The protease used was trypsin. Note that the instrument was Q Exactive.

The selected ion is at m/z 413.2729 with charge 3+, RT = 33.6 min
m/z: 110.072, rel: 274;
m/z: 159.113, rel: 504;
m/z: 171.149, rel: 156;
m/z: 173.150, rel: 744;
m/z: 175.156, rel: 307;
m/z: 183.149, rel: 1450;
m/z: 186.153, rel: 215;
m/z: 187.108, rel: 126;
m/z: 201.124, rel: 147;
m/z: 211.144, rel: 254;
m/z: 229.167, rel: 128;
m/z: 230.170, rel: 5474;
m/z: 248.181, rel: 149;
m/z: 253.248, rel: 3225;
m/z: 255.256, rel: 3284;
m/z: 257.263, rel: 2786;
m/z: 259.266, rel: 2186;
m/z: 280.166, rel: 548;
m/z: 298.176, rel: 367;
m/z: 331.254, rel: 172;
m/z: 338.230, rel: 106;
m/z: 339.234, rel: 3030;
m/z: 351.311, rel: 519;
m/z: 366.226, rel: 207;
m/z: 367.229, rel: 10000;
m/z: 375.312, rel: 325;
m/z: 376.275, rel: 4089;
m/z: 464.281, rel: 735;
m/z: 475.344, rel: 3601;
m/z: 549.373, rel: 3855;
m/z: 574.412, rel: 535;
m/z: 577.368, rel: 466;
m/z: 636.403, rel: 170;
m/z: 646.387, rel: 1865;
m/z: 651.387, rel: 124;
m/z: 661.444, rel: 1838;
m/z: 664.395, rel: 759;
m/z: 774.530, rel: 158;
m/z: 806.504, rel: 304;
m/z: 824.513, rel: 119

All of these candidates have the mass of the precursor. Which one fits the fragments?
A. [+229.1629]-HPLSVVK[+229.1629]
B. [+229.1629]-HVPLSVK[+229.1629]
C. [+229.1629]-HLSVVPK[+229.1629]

Best fit: A
Matching the b and y ions to the spectrum gives 9 for A, 4 for B and 2 for C.

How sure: very strong, 99%
Fragment assignments:
110.072 immonium H
159.113 internal-SV-CO
183.149 internal-PL-CO
187.108 internal-SV
201.124 internal-LS
211.144 internal-PL
230.170 intact tag
280.166 internal-PLS-H2O
298.176 internal-PLS
339.234 a1
367.229 b1
376.275 y1
464.281 b2
475.344 y2
549.373 a3
574.412 y3
577.368 b3
636.403 a4
646.387 b4-H2O
661.444 y4
664.395 b4
774.530 y5